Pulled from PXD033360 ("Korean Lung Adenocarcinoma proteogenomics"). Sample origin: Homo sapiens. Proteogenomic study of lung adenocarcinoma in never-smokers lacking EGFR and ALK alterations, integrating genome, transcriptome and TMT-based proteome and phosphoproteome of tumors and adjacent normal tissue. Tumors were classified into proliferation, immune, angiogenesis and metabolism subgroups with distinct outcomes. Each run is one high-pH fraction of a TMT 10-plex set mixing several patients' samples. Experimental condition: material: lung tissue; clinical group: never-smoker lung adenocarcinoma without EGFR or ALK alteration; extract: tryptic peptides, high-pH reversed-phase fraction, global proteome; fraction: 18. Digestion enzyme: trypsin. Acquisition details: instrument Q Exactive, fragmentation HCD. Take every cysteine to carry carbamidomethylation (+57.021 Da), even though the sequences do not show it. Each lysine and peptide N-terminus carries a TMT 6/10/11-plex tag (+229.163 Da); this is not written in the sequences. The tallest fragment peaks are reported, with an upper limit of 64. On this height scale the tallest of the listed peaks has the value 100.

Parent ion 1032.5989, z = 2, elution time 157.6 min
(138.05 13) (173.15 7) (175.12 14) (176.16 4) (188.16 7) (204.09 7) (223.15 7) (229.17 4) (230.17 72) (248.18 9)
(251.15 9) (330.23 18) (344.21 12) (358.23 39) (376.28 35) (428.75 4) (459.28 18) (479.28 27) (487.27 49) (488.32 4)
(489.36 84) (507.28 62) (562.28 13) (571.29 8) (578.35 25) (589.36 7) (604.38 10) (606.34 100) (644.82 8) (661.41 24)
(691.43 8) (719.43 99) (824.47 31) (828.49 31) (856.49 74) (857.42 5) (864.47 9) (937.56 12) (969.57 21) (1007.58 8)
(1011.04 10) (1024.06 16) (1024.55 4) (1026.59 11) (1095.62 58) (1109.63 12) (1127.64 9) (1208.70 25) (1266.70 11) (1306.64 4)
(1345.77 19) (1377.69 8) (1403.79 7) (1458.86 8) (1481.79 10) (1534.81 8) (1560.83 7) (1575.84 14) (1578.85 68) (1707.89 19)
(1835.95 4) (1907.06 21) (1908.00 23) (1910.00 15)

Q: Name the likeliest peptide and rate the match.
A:
#1 GGYVLHIGTIYGDLK	0.99

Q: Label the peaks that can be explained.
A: 223.15 LH-28 internal, 230.17 tag ion, 251.15 LH internal, 344.21 b2, 376.28 y1, 479.28 a3, 489.36 y2, 507.28 b3, 578.35 a4, 604.38 y3, 606.34 b4, 661.41 y4, 691.43 a5, 719.43 b5, 824.47 y5, 828.49 a6, 856.49 b6, 937.56 y6, 969.57 b7, 1026.59 b8, 1095.62 y8, 1109.63 b9-18, 1127.64 b9, 1208.70 y9, 1345.77 y10, 1403.79 b11, 1458.86 y11, 1575.84 b13
Further peaks fit a co-eluting peptide: QEPSQGTTTFAVTSILR (2+, m/z 1033.06): 175.12 y1, 487.27 b2, 488.32 y4, 589.36 y5, 1007.58 y9, 1266.70 y12, 1306.64 b10, 1377.69 b11, 1481.79 y14, 1578.85 y15, 1707.89 y16